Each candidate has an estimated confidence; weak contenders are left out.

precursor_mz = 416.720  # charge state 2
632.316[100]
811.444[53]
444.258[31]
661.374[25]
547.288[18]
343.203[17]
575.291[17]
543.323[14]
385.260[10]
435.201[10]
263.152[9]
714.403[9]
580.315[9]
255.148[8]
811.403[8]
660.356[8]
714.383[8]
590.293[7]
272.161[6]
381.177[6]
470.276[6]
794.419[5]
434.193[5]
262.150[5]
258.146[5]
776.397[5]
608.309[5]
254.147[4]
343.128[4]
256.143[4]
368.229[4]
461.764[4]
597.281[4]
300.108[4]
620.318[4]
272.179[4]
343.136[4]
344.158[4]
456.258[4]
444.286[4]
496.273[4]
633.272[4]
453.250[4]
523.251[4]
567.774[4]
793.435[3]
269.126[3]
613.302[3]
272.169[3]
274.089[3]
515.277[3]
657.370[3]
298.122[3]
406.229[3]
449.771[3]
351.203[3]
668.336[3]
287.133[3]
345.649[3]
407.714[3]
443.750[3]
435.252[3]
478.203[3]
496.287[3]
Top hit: SLGMTAPR (98%)
Matched intensity: 34%
Backbone bonds with an ion: 5 of 7
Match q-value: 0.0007
Protein match: DegP/HtrA-family serine protease (CCNA_01341, A0A0H3C696)
Organism: Caulobacter vibrioides
Observed mass: 831.425 Da
Stretches of unproven order: S1-L2, P7-R8
Peak annotations: 255.148: y2-NH3 | 258.146: b3 | 272.169: y2 | 343.203: y3 | 407.714: prec-H2O++ | 444.258: y4 | 575.291: y5 | 632.316: y6

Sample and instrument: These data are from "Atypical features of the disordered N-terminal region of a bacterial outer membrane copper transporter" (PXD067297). The sample was prepared from Caulobacter vibrioides NA1000. Conditions of this sample: strain: NA1000; medium: PYE. Digested with trypsin. The spectra were recorded on timsTOF Pro.